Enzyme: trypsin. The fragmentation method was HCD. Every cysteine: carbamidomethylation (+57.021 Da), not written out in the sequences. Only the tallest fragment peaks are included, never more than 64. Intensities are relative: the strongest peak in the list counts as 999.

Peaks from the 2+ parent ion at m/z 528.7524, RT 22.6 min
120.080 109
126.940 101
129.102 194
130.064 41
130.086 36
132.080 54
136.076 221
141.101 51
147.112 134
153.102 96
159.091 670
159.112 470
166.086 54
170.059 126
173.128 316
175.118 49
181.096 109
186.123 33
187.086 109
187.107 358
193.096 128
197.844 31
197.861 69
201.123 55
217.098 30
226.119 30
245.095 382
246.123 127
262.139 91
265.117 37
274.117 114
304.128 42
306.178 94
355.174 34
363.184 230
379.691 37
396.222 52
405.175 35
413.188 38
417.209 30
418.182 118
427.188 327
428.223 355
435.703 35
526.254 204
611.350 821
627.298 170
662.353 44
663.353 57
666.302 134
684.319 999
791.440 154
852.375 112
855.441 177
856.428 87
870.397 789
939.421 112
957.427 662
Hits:
  VSWGTYTDK (0.99)
Calculated mass: 1055.4924 Da | Mass error: -2.0 ppm | Explained intensity: 59% | Backbone bonds with an ion: 8 of 8 | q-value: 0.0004 | Observed mass: 1055.490 Da
Fragment assignments: [(147.112, "y1"), (262.139, "y2"), (363.184, "y3"), (526.254, "y4"), (627.298, "y5"), (684.319, "y6"), (870.397, "y7"), (435.703, "y7 2+"), (957.427, "y8"), (187.107, "b2"), (129.102, "y1-H2O"), (130.086, "y1-NH3"), (666.302, "y6-H2O"), (427.188, "y7-NH3 2+"), (939.421, "y8-H2O"), (355.174, "b3-H2O"), (159.112, "a2"), (246.123, "SW-CO internal"), (265.117, "TY internal"), (274.117, "SW internal"), (136.076, "Imm-Y"), (159.091, "Imm-W")]